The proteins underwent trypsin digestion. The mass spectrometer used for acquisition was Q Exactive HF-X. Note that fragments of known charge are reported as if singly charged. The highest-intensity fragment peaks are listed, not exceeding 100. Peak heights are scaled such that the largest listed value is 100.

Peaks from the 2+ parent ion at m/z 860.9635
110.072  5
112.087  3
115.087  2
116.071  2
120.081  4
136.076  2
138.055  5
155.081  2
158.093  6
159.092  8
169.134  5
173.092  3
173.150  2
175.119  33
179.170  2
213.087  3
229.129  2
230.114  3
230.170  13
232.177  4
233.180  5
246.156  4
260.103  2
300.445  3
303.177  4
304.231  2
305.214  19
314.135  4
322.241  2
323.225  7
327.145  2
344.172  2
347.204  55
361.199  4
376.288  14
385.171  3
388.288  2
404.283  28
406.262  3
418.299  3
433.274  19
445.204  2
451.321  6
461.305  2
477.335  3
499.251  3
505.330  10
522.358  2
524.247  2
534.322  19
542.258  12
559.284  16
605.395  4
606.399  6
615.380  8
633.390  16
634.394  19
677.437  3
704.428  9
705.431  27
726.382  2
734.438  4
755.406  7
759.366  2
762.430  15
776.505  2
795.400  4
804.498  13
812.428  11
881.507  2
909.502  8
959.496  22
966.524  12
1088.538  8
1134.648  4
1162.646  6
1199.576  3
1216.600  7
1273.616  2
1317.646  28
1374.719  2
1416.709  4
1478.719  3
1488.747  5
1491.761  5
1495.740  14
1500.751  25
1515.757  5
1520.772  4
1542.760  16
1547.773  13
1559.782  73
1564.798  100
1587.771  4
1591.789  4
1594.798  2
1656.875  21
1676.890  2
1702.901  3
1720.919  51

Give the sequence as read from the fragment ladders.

Precursor m/z 860.9635 at 2+ works out to 1719.912 Da neutral mass.

The y ladder begins at 19.018 (water plus a proton) and is read from the C-terminus:
y1 175.119: +156.101 = R
y2 246.156: +71.037 = A
y3 347.204: +101.048 = T
y5 559.284: +212.080 = a gap that could be D + P
y7 755.406: +196.122 = a gap that could be P + V
y8 812.428: +57.022 = G
y9 959.496: +147.068 = F
y10 1088.538: +129.042 = E
y11 1216.600: +128.062 = Q
y12 1317.646: +101.046 = T
From the final y ion to the whole peptide (MH+): 403.27 = V with the terminal +304.21

b ions: N-terminus first, starting mass one proton (1.007):
b1 404.283: +403.276 = V with the terminal +304.21
b2 505.330: +101.047 = T
b3 633.390: +128.060 = Q
b4 762.430: +129.040 = E
b5 909.502: +147.072 = F
b6 966.524: +57.022 = G
b8 1162.646: +196.122 = a gap that could be P + V
b10 1374.719: +212.073 = a gap that could be D + P
MH+ - H2O - last b ion: 328.19 = a gap, not read here

Together the steps give (tmtpro)-VTQEFG[196.122 Da][212.073 Da]TAR, with each open stretch written as its mass.

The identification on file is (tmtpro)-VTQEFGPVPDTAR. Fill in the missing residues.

The gap of 196.122 is PV, calculated 196.121.
The gap of 212.073 is PD, calculated 212.080.
Peptide mass: 1719.912 Da (calculated).

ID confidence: 0.99
Identified fragments:
- 112.09: imm. R-NH3
- 120.08: imm. F
- 158.09: y1-NH3
- 175.12: y1
- 229.13: y2-NH3
- 246.16: y2
- 305.21: tag ion
- 314.14: internal PDT
- 347.20: y3
- 376.29: a1
- 385.17: internal PDTA
- 404.28: b1
- 445.20: y4-NH3
- 477.34: a2
- 505.33: b2
- 542.26: y5-NH3
- 559.28: y5
- 605.40: a3
- 615.38: b3-H2O
- 633.39: b3
- 734.44: a4
- 755.41: y7
- 762.43: b4
- 795.40: y8-NH3
- 812.43: y8
- 881.51: a5
- 909.50: b5
- 959.50: y9
- 966.52: b6
- 1088.54: y10
- 1134.65: a8
- 1162.65: b8
- 1199.58: y11-NH3
- 1216.60: y11
- 1317.65: y12
- 1374.72: b10
- 1720.92: p